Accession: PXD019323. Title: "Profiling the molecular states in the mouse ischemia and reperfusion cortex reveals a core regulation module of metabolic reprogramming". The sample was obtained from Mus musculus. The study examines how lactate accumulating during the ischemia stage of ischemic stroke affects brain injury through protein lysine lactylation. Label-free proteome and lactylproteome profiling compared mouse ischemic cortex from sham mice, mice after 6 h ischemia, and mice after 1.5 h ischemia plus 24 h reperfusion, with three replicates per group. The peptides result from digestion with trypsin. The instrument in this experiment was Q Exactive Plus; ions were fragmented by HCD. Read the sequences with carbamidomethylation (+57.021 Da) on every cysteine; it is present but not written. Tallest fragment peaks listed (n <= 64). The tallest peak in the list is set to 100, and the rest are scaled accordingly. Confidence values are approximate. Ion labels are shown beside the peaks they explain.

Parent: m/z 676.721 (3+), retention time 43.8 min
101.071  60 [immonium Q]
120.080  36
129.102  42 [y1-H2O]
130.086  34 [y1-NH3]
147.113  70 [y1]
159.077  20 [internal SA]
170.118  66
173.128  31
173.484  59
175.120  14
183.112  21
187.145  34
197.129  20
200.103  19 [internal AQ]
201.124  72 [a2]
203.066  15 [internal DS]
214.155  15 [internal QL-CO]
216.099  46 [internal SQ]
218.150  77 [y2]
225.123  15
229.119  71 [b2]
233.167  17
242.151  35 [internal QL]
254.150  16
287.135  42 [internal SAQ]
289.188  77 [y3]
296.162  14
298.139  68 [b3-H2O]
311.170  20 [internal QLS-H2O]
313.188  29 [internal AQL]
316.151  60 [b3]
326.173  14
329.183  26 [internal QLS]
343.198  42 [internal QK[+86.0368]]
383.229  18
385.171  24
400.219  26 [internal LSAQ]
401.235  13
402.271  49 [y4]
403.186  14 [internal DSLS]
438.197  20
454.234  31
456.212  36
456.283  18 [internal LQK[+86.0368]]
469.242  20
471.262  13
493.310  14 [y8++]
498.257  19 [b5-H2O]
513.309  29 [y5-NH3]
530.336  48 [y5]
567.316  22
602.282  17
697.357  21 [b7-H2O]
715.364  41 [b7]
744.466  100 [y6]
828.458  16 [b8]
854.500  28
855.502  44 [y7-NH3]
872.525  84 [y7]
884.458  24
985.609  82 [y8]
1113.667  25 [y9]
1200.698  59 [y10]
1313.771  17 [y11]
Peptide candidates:
1) IDSLSAQLSQLQK[+86.0368]QLAAK (0.90)
Mods: hydroxyisobutyrylation on K13
Elemental formula: C88H154N24O30
Monoisotopic mass: 2027.1263 Da
Protein's organism: Mus musculus
Measured neutral mass: 2027.141 Da